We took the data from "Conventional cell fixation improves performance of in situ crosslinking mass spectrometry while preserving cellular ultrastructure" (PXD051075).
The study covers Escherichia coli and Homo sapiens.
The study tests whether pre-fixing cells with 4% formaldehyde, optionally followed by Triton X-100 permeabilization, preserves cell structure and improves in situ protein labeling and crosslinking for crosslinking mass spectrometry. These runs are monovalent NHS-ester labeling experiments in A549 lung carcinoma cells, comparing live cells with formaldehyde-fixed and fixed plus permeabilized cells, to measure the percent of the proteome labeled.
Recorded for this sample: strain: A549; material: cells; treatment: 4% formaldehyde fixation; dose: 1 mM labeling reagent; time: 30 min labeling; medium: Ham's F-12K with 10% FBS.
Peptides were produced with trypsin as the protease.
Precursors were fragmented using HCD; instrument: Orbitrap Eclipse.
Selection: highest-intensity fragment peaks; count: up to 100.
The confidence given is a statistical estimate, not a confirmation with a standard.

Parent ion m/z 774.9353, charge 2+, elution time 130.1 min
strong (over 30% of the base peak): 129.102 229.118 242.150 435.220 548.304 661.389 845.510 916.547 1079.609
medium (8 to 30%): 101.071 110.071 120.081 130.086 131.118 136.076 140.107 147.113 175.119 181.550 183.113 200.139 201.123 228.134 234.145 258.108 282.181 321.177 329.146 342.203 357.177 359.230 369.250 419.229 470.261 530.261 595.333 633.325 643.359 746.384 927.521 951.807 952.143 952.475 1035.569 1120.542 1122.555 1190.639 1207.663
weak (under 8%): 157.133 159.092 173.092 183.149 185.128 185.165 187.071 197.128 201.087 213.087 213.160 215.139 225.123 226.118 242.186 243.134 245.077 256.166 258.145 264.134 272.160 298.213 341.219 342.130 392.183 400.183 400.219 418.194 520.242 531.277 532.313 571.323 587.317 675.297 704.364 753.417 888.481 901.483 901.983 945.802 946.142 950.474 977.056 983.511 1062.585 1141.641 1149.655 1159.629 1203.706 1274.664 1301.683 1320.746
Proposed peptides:
- LDLQYAK(+56.03)LLNSSK, probable, 90%
Modified residues: propionylation on K7
Formula: C70H117N17O22
Backbone bonds with an ion: 11 of 12
Source protein: Plectin (PLEC, Q15149)
Protein positions: 734-746
Protein's organism: Homo sapiens
Residues the ladder does not order: L1-D2
Marked peaks: y1 at 147.113, y2 at 234.145, y3 at 321.177, y4 at 435.220, y5 at 548.304, y6 at 661.389, y7 at 845.510, y8 at 916.547, y9 at 1079.609, y10 at 1207.663, y11 at 1320.746, b2 at 229.118, b3 at 342.203, b4 at 470.261, b5 at 633.325, b6 at 704.364, b7 at 888.481, y1-H2O at 129.102, y1-NH3 at 130.086, y4-NH3 at 418.194, y5-NH3 at 531.277, y9-NH3 at 1062.585, y10-NH3 at 1190.639, y10-H2O++ at 595.333, a2 at 201.123, int(LN-CO) at 200.139, int(LN) at 228.134, int(LQ) at 242.150, int(AK(+56.03)) at 256.166, int(K(+56.03)L) at 298.213, int(LLN) at 341.219, int(DLQ) at 357.177, int(AK(+56.03)L) at 369.250, int(YAK(+56.03)) at 419.229, int(DLQY) at 520.242, int(YAK(+56.03)L) at 532.313, imm. Q at 101.071, imm. Y at 136.076